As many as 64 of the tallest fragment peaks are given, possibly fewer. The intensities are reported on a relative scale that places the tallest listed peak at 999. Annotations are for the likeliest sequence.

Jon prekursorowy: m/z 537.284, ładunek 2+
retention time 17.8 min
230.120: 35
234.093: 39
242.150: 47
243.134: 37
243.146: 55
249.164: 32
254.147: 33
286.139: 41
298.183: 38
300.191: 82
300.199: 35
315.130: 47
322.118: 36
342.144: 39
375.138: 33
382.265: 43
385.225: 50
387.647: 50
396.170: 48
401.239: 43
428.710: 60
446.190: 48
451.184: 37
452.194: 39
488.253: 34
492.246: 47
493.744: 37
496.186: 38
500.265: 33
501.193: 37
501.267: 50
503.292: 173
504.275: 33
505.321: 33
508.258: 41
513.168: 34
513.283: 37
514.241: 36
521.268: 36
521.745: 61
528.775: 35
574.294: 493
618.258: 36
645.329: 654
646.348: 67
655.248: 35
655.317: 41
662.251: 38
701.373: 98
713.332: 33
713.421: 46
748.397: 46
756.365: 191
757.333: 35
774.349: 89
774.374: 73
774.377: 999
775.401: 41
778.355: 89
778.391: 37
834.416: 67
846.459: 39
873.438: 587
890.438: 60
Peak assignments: 574.29 y(5) | 645.33 y(6) +A | 774.37 y(7) +E | 873.44 y(8) +V | 300.19 b(3) +SLV | 500.27 b(5) +EA | 385.23 y(3)-H2O | 756.37 y(7)-H2O | 757.33 y(7)-NH3 | 428.71 y(8)-NH3++ | 528.78 p-NH3++ | 286.14 internal GEV | 315.13 internal EAN
Sequence: SLVEANGEVR
P(correct): 0.90
Runners-up: none in contention
Molecular formula: C44H76N14O17; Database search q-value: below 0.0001; Protein's organism: Brucella abortus

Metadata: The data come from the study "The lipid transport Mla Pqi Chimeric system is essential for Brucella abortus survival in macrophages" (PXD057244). The sample was prepared from Brucella abortus. The sample: material: cell lysate; extract: Strep-tag affinity pull-down of MpcA (MagStrep XT beads). enzyme=trypsin. Note that the instrument was timsTOF Pro.